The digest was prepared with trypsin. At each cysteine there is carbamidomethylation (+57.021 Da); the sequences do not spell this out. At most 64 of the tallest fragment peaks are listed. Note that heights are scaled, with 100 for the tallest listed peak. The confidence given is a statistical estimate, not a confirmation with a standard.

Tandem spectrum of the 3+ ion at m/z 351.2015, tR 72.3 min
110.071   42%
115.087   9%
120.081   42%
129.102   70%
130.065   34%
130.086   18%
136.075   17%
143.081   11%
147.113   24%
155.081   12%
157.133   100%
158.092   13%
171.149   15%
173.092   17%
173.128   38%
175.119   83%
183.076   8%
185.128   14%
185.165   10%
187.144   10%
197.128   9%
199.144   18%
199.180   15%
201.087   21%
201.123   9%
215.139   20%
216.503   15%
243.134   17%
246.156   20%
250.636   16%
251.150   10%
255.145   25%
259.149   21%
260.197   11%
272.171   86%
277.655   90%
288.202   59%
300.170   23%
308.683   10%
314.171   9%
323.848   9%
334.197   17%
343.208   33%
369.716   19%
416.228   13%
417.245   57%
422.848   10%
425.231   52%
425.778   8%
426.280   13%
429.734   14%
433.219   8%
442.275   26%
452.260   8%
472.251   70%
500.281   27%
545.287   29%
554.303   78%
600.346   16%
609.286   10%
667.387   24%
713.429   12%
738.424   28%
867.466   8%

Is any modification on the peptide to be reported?
No, none.

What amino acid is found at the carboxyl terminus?
It is arginine (R).

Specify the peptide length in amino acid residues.
It contains 9 residues.

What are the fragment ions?
175.119: y1 +R | 288.202: y2 +I | 417.245: y3 +E | 554.303: y4 +H | 277.655: y4 2+ | 667.387: y5 +I | 334.197: y5 2+ | 738.424: y6 +A | 369.716: y6 2+ | 243.134: b2 +EL | 314.171: b3 +A | 158.092: y1-NH3 | 215.139: a2 | 110.071: H immonium

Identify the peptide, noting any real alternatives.
ELAAIHEIR [secure]

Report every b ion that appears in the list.
b2 and b3.

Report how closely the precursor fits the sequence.
Referenced to the computed m/z of 351.2013, the error is +0.5 ppm.

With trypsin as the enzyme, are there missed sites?
Count: 0.